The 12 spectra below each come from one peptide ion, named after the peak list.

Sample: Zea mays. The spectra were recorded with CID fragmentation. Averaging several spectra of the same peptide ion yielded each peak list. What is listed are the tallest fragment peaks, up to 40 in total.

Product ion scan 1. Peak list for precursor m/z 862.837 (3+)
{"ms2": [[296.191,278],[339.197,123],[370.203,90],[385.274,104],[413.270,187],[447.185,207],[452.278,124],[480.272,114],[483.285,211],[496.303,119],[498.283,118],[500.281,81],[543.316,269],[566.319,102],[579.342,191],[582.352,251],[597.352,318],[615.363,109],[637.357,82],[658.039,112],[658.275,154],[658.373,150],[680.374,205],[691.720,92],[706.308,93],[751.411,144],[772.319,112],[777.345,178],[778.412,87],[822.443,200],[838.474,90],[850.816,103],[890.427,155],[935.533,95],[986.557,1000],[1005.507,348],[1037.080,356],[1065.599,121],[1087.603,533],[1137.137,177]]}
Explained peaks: y5 at 543.316; y6 at 680.374; y7 at 751.411; y8 at 822.443; y9 at 935.533; y19++ at 986.557; y20++ at 1037.080; y21++ at 1087.603; y22++ at 1137.137; b4 at 413.270; b6 at 615.363; b3-H2O at 296.191; b5-H2O at 496.303; b6-H2O at 597.352; a4 at 385.274; int PANLQL at 637.357
Call: LTVVTTPANLQLLSSLLAAHPTAVR
ID confidence: 90%
Other candidates: none close

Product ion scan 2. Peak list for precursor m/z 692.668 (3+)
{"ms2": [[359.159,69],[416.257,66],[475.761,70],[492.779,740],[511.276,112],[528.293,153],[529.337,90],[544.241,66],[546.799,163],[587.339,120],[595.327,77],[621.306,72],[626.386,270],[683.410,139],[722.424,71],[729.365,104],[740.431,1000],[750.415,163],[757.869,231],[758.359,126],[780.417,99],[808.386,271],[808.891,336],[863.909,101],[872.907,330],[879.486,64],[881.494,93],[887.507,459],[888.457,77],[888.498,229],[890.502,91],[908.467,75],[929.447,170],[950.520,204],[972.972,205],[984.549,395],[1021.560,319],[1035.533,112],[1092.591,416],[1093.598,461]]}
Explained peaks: y5 at 587.339; y6 at 750.415; y7 at 887.507; y11++ at 729.365; y12++ at 757.869; y13++ at 808.386; y14++ at 872.907; y15++ at 929.447; y16++ at 972.972; y14-H2O++ at 863.909; b5-H2O at 544.241; y12++ 13C at 758.359; y13++ 13C at 808.891; y7 13C at 888.498
Call: MSIETGPYYFHYIIEGR
ID confidence: 99%
Other candidates: none close

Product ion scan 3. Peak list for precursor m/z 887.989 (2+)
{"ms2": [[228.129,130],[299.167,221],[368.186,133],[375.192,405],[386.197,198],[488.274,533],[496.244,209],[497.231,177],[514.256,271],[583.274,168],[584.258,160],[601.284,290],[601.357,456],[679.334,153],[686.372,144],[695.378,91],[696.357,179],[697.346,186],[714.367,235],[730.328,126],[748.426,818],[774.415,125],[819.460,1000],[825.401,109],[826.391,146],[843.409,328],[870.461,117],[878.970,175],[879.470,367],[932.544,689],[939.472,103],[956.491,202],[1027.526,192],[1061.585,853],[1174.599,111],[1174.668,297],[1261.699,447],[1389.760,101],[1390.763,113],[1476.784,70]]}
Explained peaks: y3 at 375.192; y4 at 488.274; y5 at 601.357; y6 at 748.426; y7 at 819.460; y8 at 932.544; y9 at 1061.585; y10 at 1174.668; y11 at 1261.699; y12 at 1389.760; y12++ at 695.378; y13 at 1476.784; y14++ at 774.415; b2 at 228.129; b3 at 299.167; b4 at 386.197; b5 at 514.256; b6 at 601.284; b7 at 714.367; b8 at 843.409; b9 at 956.491; b10 at 1027.526; b11 at 1174.599; y12-H2O++ at 686.372; b4-H2O at 368.186; b5-H2O at 496.244; b5-NH3 at 497.231; b6-H2O at 583.274; b6-NH3 at 584.258; b7-H2O at 696.357; b7-NH3 at 697.346; b8-H2O at 825.401; b8-NH3 at 826.391; b9-NH3 at 939.472; prec-H2O++ at 878.970; prec-NH3++ at 879.470; y12 13C at 1390.763
Call: LNASQSLELAFIIAER
ID confidence: 99%
Other candidates: none close

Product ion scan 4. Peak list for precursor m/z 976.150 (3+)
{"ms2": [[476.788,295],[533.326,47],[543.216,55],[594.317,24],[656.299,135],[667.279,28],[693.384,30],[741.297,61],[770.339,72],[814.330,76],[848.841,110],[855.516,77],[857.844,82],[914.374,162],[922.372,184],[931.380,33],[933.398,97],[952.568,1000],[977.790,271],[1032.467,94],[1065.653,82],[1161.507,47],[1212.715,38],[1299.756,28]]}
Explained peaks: y8 at 855.516; y9 at 952.568; y9++ at 476.788; y10 at 1065.653; y10++ at 533.326; y11 at 1212.715; y12 at 1299.756; b6 at 543.216; b7 at 656.299; b8 at 770.339; b9 at 933.398; b10 at 1032.467; b11 at 1161.507; int PPAQTV at 594.317
Call: PADGAMINYVEGDM[Oxidation]FSFIPPAQTVVLK
ID confidence: 90%
Other candidates: none close

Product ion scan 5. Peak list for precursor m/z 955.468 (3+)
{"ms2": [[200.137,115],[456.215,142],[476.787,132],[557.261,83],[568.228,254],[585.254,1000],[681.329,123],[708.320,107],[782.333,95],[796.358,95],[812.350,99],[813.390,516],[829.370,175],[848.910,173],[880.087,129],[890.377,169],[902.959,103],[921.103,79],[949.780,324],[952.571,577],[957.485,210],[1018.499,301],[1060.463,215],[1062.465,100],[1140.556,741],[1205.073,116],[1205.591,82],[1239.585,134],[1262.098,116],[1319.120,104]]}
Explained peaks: y5 at 681.329; y6 at 796.358; y8 at 1060.463; y11++ at 708.320; y13++ at 813.390; y14++ at 848.910; y17++ at 1018.499; y19++ at 1140.556; y20++ at 1205.073; y21++ at 1262.098; y22++ at 1319.120; b4 at 456.215; b5 at 585.254; b7 at 829.370; b11 at 1239.585; b5-NH3 at 568.228; b7-NH3 at 812.350; a2 at 200.137; a5 at 557.261; prec-NH3+++ at 949.780; y20++ 13C at 1205.591
Call: NLNNEPFPELAPLQNIYTDSYHFK
ID confidence: 90%
Other candidates: none close

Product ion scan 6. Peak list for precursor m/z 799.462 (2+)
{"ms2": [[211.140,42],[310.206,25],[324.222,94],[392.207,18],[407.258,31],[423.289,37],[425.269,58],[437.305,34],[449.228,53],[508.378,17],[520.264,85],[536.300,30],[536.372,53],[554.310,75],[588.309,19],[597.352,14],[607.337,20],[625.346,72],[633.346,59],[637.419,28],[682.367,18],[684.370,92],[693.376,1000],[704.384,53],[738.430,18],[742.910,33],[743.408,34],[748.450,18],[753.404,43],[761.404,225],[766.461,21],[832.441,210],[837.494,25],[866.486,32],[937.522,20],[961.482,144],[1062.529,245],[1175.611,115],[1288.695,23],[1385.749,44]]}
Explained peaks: y4 at 392.207; y5 at 449.228; y6 at 520.264; y7 at 633.346; y8 at 704.384; y9 at 761.404; y10 at 832.441; y11 at 961.482; y12 at 1062.529; y13 at 1175.611; y13++ at 588.309; y14 at 1288.695; y15 at 1385.749; y15++ at 693.376; y16++ at 742.910; b3 at 310.206; b4 at 423.289; b5 at 536.372; b6 at 637.419; b7 at 766.461; b8 at 837.494; y15-H2O++ at 684.370; b7-H2O at 748.450; a5 at 508.378; int PL at 211.140; int PLL at 324.222; int PLLT at 425.269; int PLLTE at 554.310; int PLLTEA at 625.346; y16++ 13C at 743.408
Call: LVPLLTEAGAIAGSASK
ID confidence: 99%
Other candidates: none close

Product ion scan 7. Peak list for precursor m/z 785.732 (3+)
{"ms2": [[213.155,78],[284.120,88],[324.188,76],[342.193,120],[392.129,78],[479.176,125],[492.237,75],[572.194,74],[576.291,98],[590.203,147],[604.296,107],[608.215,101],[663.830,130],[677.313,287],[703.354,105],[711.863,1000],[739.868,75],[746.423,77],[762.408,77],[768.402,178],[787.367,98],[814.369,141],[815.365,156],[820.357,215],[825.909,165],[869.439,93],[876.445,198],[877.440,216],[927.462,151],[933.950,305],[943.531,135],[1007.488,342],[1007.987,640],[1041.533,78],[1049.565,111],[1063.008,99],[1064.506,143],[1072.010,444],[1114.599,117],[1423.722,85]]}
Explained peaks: y5 at 677.313; y6 at 814.369; y7 at 927.462; y12++ at 711.863; y13++ at 768.402; y14++ at 825.909; y15++ at 876.445; y16++ at 933.950; y17++ at 1007.488; y18++ at 1072.010; b2 at 213.155; b3 at 342.193; b5 at 604.296; b7 at 820.357; y12-NH3++ at 703.354; y18-H2O++ at 1063.008; b3-H2O at 324.188; a5 at 576.291; int PGE at 284.120; int FDTD at 479.176; y17++ 13C at 1007.987
Call: LVEFDTDIPGEVIIHWGVC[Carbamidomethyl]R
ID confidence: 99%
Other candidates: none close

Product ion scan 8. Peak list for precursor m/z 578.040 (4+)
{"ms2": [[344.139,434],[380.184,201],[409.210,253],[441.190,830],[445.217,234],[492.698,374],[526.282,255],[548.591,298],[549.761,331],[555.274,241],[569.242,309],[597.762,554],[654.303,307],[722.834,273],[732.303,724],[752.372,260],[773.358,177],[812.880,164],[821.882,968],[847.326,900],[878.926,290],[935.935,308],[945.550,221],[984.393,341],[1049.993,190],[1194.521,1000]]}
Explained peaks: y3 at 409.210; y4 at 569.242; y5 at 732.303; y6 at 847.326; y7 at 984.393; y7++ at 492.698; y9 at 1194.521; y9++ at 597.762; y10++ at 654.303; y11++ at 722.834; y12++ at 773.358; y13++ at 821.882; y15++ at 935.935; y17++ at 1049.993; y18++++ at 549.761; y13-H2O++ at 812.880; int DID at 344.139; int PDID at 441.190
Call: LPDIDIPTHLPLHDYC[Carbamidomethyl]FSR
ID confidence: 99%
Other candidates: none close

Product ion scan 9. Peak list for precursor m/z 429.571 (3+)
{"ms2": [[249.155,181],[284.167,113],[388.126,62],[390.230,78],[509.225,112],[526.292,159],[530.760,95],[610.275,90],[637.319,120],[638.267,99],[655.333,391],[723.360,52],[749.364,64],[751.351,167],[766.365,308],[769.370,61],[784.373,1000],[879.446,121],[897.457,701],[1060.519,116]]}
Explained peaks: y2 at 284.167; y4 at 526.292; y5 at 655.333; y6 at 784.373; y7 at 897.457; y8 at 1060.519; y8++ at 530.760; b3 at 390.230; y5-H2O at 637.319; y6-H2O at 766.365; y7-H2O at 879.446; int EEE at 388.126; int EELH at 509.225
Call: LLYLEEELHK
ID confidence: 99%
Other candidates: none close

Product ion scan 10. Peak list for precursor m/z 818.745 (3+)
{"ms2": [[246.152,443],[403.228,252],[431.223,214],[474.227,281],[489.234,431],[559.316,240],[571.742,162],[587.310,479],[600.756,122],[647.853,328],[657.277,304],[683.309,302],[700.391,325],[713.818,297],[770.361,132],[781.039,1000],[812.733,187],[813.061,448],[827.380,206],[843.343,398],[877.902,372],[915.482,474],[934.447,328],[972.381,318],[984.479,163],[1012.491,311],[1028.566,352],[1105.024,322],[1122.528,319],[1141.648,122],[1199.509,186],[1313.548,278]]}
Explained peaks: y2 at 246.152; y5 at 489.234; y7 at 683.309; y8 at 843.343; y9 at 972.381; y11++ at 571.742; y12 at 1199.509; y13 at 1313.548; y13++ at 657.277; y14++ at 713.818; y15++ at 770.361; y16++ at 827.380; y17++ at 877.902; y18++ at 934.447; y20++ at 1012.491; y22++ at 1122.528; y23+++ at 781.039; b4 at 431.223; b6 at 587.310; b7 at 700.391; b9 at 915.482; b10 at 1028.566; b11 at 1141.648; b22++ at 1105.024; a4 at 403.228; a6 at 559.316; prec-H2O+++ at 812.733; prec-NH3+++ at 813.061; int PGYGV at 474.227
Call: LPGYGVLTNIINGGLEC[Carbamidomethyl]GHGADAR
ID confidence: 98%
Other candidates: none close

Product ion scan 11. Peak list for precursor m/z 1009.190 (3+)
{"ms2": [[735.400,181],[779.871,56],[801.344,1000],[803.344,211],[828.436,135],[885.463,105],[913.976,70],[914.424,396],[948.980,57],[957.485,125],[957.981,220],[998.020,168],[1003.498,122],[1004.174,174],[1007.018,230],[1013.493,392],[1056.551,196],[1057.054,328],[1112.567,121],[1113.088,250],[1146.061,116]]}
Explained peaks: y7 at 801.344; y8 at 914.424; y9 at 1013.493; y10 at 1112.567; b14++ at 735.400; b15++ at 828.436; b16++ at 885.463; b17++ at 913.976; b18++ at 957.485; b19++ at 1007.018; b20++ at 1056.551; b21++ at 1113.088; b18-NH3++ at 948.980; b19-H2O++ at 998.020; prec-NH3+++ at 1003.498; b18++ 13C at 957.981; b20++ 13C at 1057.054
Call: LVRPGGLIGYDNTLWNGSVVLPDDAPMR
ID confidence: 90%
Other candidates: none close

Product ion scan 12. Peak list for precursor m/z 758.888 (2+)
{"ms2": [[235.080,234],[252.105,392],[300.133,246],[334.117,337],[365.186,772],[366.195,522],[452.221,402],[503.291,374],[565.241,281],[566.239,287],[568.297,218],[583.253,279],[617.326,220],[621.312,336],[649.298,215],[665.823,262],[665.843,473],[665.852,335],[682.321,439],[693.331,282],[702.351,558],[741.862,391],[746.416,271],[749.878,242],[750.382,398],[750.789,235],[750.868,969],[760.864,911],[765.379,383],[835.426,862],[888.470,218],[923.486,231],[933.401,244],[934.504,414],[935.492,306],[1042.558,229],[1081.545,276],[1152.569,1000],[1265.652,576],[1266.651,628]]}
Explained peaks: y4 at 503.291; y5 at 617.326; y7 at 835.426; y8 at 934.504; y10 at 1152.569; y11 at 1265.652; b2 at 252.105; b3 at 365.186; b4 at 452.221; b5 at 583.253; b6 at 682.321; b11++ at 621.312; y12-NH3++ at 693.331; b2-NH3 at 235.080; b5-H2O at 565.241; b5-NH3 at 566.239; prec-H2O++ at 749.878; prec-NH3++ at 750.382; y8 13C at 935.492; y11 13C at 1266.651
Call: NHLSMVAFNNITR
ID confidence: 99%
Other candidates: none close